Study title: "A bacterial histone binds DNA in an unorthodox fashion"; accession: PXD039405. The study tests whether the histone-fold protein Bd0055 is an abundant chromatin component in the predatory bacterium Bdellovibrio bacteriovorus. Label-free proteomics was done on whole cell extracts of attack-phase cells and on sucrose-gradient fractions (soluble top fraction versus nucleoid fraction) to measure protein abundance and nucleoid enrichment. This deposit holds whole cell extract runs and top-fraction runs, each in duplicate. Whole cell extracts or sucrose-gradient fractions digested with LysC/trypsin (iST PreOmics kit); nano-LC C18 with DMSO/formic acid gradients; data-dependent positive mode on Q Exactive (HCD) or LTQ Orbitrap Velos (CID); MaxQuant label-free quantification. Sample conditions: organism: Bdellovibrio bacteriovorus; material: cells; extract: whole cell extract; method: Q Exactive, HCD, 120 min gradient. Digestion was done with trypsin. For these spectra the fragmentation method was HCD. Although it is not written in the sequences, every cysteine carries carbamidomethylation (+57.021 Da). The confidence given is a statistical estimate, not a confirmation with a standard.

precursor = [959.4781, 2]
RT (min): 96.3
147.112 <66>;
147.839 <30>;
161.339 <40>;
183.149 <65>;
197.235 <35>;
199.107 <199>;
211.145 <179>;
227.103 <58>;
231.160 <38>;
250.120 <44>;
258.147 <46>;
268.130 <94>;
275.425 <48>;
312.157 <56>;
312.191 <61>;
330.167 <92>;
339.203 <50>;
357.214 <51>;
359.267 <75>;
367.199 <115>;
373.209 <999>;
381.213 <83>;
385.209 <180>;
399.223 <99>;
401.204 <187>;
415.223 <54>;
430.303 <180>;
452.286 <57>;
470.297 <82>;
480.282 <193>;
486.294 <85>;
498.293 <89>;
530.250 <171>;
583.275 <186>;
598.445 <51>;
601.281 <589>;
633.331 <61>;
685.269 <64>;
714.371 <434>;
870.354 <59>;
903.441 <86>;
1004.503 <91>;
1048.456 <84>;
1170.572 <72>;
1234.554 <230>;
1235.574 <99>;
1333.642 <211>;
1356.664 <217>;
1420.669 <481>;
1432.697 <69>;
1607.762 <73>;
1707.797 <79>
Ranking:
- IPTSVSVDDSGQVM(+15.99)IPEK | 0.99
Molecular formula: C81H136N20O31S; Precursor error: +0.8 ppm; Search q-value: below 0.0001; Protein match: Hemolysin-type calcium binding protein / bacteriocin (frpC, Q6ML14); Taxon: Bdellovibrio bacteriovorus; Stretches of unproven order: I1-P2, S10-V13, P16-E17
Ions assigned: 147.112: y1, 183.149: a2, 199.107: internal PT, 211.145: b2, 227.103: internal PE, 258.147: y2-H2O, 312.191: b3, 373.209: y3, 381.213: b4-H2O, 385.209: internal PTSV, 399.223: b4, 401.204: internal VSVD, 470.297: a5, 480.282: b5-H2O, 486.294: y4, 498.293: b5, 633.331: y5, 1004.503: y9, 1170.572: y11-CH4SO, 1234.554: y11, 1333.642: y12, 1356.664: y13-CH4SO, 1420.669: y13, 1707.797: y16